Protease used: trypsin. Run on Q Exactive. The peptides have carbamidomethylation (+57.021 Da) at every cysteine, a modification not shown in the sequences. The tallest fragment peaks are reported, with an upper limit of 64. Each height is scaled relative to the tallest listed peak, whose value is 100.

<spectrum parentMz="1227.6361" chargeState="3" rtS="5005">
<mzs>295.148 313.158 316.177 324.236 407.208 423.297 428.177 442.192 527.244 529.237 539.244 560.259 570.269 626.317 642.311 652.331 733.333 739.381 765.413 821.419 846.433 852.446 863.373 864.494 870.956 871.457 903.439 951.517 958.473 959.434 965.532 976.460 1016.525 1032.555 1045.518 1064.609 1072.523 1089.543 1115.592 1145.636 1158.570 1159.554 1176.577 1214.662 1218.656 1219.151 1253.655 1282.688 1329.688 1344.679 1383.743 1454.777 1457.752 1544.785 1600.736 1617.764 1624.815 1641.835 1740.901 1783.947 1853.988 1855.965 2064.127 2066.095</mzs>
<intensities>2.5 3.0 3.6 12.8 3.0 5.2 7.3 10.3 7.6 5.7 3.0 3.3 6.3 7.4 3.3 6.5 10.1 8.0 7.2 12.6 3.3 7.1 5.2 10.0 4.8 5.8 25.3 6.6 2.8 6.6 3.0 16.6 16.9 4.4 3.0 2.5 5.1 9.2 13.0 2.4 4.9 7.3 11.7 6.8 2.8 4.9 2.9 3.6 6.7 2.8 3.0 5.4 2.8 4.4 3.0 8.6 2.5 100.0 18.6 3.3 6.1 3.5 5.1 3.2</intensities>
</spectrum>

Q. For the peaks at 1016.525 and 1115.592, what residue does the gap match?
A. Gap: 99.067 | Match: valine (V) | Residue mass: 99.068

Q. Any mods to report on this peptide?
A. No, nothing to report.

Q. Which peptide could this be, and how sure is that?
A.
#1 ALMMSTNNILSPASGEPIIVPSQDVVLGLYYMTR | confident

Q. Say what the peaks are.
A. 407.208: y3 | 423.297: int(PIIV) | 428.177: int(PSQD) | 442.192: int(PASGE) | 527.244: int(PSQDV) | 539.244: int(PASGEP) | 570.269: y4 | 626.317: int(PSQDVV) | 733.333: y5 | 821.419: y14++ | 863.373: b8 | 870.956: y15++ | 871.457: y15++ isotope | 903.439: y7 | 959.434: b9-NH3 | 976.460: b9 | 1016.525: y8 | 1032.555: y18++ | 1072.523: b10-NH3 | 1089.543: b10 | 1115.592: y9 | 1158.570: b11-H2O | 1159.554: b11-NH3 | 1176.577: b11 | 1214.662: y10 | 1329.688: y11 | 1344.679: b13 | 1457.752: y12 | 1544.785: y13 | 1600.736: b16-NH3 | 1617.764: b16 | 1624.815: y14-NH3 | 1641.835: y14 | 1740.901: y15 | 1853.988: y16 | 2064.127: y18

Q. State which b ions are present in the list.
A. b8, b9, b10, b11, b13 and b16.